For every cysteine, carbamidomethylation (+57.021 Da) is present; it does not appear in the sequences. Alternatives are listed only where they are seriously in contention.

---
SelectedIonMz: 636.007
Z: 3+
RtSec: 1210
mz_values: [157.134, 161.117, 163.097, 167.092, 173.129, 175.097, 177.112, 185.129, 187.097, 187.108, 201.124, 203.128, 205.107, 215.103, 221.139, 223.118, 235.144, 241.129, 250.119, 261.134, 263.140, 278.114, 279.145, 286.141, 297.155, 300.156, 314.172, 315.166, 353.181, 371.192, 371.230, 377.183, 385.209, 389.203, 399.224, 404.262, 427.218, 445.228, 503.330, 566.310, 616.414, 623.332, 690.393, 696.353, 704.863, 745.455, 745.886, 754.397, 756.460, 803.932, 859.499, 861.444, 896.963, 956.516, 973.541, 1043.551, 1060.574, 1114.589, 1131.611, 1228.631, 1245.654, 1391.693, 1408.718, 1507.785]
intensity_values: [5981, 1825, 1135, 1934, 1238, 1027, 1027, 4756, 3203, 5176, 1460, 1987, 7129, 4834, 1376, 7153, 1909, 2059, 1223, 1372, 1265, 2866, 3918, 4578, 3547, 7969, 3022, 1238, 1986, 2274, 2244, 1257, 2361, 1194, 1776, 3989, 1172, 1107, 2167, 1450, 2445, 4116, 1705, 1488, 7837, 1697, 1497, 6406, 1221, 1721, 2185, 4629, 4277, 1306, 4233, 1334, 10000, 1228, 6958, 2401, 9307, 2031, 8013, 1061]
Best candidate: IADVVYNASNNELVRTK
Chance of being right: 0.99
Mods: none | Calculated monoisotopic mass: 1904.9956 Da | Bonds covered: 14 of 16 | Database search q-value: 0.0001 | Protein: Small ribosomal subunit protein eS8 (RpS8, Q8MLY8) | Species: Drosophila melanogaster
Marked peaks:
mz,ion
404.26,y3
503.33,y4
616.41,y5
745.46,y6
859.50,y7
973.54,y8
1060.57,y9
1131.61,y10
566.31,y10^2
1245.65,y11
623.33,y11^2
1408.72,y12
704.86,y12^2
1507.79,y13
754.40,y13^2
803.93,y14^2
861.44,y15^2
896.96,y16^2
185.13,b2
300.16,b3
399.22,b4
956.52,y8-NH3
1043.55,y9-NH3
1114.59,y10-NH3
1228.63,y11-NH3
1391.69,y12-NH3
696.35,y12-NH3^2
745.89,y13-NH3^2
157.13,a2
371.23,a4
187.11,internal-DV-CO
215.10,internal-DV
235.14,internal-VY-CO
250.12,internal-YN-CO
263.14,internal-VY
278.11,internal-YN
286.14,internal-ADV
314.17,internal-DVV
377.18,internal-VYN
385.21,internal-ADVV

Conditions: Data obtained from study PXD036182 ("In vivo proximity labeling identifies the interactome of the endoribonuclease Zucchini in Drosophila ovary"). The sample under study is from Drosophila melanogaster. Sample details: material: ovary; genotype: transgenic Zucchini-TurboID; treatment: bait: Zucchini-TurboID; extract: streptavidin-enriched biotinylated peptides. Proteins were digested with trypsin. Setup: Orbitrap Eclipse, HCD.